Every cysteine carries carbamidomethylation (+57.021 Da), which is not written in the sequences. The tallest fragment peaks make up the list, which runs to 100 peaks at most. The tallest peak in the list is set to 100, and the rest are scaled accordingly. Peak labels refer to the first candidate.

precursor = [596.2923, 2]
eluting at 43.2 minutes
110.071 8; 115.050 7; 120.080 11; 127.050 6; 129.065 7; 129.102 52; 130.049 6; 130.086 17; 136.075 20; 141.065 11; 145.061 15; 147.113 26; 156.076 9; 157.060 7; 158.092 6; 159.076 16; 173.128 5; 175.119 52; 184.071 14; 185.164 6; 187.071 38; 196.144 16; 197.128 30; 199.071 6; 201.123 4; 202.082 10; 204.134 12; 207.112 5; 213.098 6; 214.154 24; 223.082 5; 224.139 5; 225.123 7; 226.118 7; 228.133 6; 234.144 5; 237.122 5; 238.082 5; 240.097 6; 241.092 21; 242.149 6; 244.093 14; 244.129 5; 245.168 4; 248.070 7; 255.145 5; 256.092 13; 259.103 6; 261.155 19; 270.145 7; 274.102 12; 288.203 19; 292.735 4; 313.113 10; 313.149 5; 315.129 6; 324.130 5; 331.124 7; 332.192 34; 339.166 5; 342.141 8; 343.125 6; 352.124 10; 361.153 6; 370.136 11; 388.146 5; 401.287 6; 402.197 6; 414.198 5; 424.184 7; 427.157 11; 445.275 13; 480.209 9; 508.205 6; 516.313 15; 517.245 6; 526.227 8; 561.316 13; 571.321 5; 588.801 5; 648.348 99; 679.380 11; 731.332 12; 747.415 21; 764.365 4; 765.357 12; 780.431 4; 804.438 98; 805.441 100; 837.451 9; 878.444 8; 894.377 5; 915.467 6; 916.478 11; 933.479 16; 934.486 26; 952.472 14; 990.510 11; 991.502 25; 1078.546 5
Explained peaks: 115.050 -> b2+ | 158.092 -> y1-NH3+ | 175.119 -> y1+ | 184.071 -> b3-H2O+ | 202.082 -> b3+ | 226.118 -> internal-GVS-H2O | 241.092 -> b4-H2O+ | 244.093 -> internal-GEG | 244.129 -> internal-GVS | 256.092 -> internal-SGE-H2O | 259.103 -> b4+ | 274.102 -> internal-SGE | 288.203 -> y2+ | 331.124 -> internal-GSGE | 361.153 -> internal-SCI | 370.136 -> b5-H2O+ | 388.146 -> b5+ | 401.287 -> y3+ | 427.157 -> b6-H2O+ | 526.227 -> b7-H2O+ | 561.316 -> y4+ | 648.348 -> y5+ | 747.415 -> y6+ | 804.438 -> y7+ | 805.441 -> y7+ M+1 | 915.467 -> y8-H2O+ | 933.479 -> y8+ | 990.510 -> y9+
First choice: GGSGEGVSCIIR
Reliability: secure, 99%
Calculated monoisotopic mass: 1190.5714 Da; Error: -1.1 ppm; Intensity explained: 44%; Backbone bonds with an ion: 10 of 11; Species: Homo sapiens

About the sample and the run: The analysed material came from Homo sapiens. Sample details: clinical group: histologically normal; time: adult; material: CD8+ T cells; extract: SDS-PAGE gel protein fractionation; method: gel fractionation, LTQ Orbitrap Elite; fraction: 17. Digested with trypsin. Fragmentation was done with HCD.